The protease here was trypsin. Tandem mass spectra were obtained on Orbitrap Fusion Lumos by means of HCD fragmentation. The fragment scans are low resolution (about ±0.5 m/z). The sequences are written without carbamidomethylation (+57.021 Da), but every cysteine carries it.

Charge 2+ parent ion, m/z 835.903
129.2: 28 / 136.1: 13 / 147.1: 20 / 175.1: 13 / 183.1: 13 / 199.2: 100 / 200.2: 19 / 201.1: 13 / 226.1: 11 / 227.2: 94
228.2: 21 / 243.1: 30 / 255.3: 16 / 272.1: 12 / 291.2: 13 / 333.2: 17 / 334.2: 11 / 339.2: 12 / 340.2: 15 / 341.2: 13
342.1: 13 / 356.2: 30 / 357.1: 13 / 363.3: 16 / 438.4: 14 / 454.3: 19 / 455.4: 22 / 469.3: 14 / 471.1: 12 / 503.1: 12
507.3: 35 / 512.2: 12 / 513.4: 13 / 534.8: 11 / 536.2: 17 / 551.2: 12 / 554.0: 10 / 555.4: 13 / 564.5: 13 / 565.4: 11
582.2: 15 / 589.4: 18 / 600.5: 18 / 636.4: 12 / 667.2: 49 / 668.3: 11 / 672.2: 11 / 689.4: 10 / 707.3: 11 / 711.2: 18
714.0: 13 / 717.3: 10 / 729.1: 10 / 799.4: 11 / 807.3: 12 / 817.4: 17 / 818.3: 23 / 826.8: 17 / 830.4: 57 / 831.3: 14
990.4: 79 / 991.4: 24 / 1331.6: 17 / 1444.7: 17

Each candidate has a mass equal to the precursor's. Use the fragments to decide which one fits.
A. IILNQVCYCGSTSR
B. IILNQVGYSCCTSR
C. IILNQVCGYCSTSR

The answer is A, IILNQVCYCGSTSR. Matched b and y ion counts: 12 for A, 9 for B and 10 for C.

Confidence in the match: confident
Identified fragments: imm(Y) 136.1 | y_1 175.1 | a_2 199.2 | b_2 227.2 | b_3 340.2 | y_3 363.3 | b_4 454.3 | y_5 507.3 | y_6 667.2 | y_6 M+1 668.3 | prec-H2O^2+ 826.8 | y_7 830.4 | y_7 M+1 831.3 | y_8 990.4 | y_8 M+1 991.4 | y_11 1331.6 | y_12 1444.7